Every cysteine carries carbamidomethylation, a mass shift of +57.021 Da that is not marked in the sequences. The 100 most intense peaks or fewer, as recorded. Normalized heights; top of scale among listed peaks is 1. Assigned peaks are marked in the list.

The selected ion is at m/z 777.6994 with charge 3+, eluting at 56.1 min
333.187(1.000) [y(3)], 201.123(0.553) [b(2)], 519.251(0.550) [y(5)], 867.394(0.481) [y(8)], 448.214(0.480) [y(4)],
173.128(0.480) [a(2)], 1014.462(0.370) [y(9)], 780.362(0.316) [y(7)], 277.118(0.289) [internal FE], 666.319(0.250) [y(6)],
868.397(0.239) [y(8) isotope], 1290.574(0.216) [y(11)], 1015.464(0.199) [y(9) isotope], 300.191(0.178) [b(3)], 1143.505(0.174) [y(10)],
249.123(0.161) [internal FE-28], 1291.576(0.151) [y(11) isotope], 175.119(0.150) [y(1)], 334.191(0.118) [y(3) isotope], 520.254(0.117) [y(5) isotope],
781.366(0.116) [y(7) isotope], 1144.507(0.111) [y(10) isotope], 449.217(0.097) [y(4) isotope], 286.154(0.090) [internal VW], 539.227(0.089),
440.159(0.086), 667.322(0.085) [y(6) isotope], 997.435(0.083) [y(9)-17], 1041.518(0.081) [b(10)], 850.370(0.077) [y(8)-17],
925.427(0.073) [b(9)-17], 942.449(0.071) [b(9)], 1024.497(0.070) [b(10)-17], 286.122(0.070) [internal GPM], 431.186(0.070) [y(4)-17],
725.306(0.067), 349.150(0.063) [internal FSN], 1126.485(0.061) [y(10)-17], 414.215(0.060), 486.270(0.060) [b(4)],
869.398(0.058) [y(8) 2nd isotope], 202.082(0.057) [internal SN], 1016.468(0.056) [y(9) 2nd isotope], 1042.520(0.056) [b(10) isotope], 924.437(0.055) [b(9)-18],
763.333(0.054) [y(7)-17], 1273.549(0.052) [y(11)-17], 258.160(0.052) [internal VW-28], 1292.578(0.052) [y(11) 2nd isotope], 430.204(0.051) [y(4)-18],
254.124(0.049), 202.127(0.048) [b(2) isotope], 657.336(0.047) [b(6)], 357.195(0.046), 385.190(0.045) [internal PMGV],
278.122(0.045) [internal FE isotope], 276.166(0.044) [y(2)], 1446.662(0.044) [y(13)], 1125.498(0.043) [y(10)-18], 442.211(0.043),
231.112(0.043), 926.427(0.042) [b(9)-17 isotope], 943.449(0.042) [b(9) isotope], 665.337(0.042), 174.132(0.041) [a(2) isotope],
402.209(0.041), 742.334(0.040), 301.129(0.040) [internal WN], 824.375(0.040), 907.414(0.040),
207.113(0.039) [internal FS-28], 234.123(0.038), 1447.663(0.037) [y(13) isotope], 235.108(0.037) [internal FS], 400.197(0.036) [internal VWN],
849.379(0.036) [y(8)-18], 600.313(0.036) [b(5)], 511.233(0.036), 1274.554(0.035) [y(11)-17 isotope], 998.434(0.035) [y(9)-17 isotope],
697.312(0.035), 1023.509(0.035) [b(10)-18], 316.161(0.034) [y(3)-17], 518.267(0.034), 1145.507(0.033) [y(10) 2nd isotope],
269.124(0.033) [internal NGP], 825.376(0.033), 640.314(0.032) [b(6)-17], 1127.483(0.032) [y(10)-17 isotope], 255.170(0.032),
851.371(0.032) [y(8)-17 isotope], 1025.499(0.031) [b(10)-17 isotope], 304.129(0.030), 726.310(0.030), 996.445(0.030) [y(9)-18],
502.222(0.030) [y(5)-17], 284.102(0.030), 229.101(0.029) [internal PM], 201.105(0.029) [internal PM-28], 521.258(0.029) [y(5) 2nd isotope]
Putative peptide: TVVWNGPMGVFEFSNFAN(deam)GTR (99%)
PTMs: deamidation on N18
Formula: C106H151N27O31S
Calculated mass: 2330.0790 Da
Explained intensity: 91%
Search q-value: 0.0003
Protein match: Phosphoglycerate kinase (pgk, A3DBQ0)
Measured neutral mass: 2330.076 Da
Stretches of unproven order: T1-V2, P7-M8

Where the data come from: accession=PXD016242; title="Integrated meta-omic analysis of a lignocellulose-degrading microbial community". Sample details: organism: SEM1b microbial consortium (Ruminiclostridium thermocellum, Coprothermobacter proteolyticus, Methanothermobacter thermautotrophicus and others); material: cells from culture; medium: spruce cellulose medium; time: 18 h. For digestion, trypsin was used. Data were collected with HCD fragmentation on Q Exactive.